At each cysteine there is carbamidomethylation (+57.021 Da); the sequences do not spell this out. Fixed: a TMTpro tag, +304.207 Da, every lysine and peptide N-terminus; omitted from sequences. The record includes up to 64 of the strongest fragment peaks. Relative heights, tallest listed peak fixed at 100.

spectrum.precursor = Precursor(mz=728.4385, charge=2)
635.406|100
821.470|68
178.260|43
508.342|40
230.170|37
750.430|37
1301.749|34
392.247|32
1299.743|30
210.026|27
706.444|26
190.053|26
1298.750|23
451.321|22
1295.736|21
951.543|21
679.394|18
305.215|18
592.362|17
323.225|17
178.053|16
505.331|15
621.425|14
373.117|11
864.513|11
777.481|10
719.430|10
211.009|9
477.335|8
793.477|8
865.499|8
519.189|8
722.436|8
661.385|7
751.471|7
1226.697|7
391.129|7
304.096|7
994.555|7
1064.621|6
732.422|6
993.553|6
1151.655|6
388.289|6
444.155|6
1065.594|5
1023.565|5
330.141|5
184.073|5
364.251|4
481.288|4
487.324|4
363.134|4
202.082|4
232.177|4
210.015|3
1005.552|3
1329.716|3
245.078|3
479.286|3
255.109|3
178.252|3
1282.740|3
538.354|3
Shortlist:
1) SISSAAPSK, 99%
Mass error: +2.4 ppm
Intensity explained: 49%
Bond coverage: 8 of 8
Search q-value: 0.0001
Source protein: Caveolae-associated protein 4 (Cavin4, A2AMM0)
Protein positions: 257-265
Observed mass: 1454.862 Da
Residues whose order the peaks leave open: none
Annotation: 305.215 is whole tag; 364.251 is a(1); 392.247 is b(1); 451.321 is y(1); 477.335 is a(2); 487.324 is b(2)-H2O; 505.331 is b(2); 538.354 is y(2); 592.362 is b(3); 635.406 is y(3); 661.385 is b(4)-H2O; 679.394 is b(4); 706.444 is y(4); 719.430 is precursor-H2O++; 722.436 is a(5); 732.422 is b(5)-H2O; 750.430 is b(5); 777.481 is y(5); 793.477 is a(6); 821.470 is b(6); 864.513 is y(6); 951.543 is y(7); 1005.552 is b(8); 1064.621 is y(8)

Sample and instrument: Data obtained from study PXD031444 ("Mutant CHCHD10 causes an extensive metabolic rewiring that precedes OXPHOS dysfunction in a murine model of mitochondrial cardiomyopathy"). The specimen is from Mus musculus. Enzyme used for proteolysis: trypsin. Measured on Orbitrap Fusion Lumos (HCD).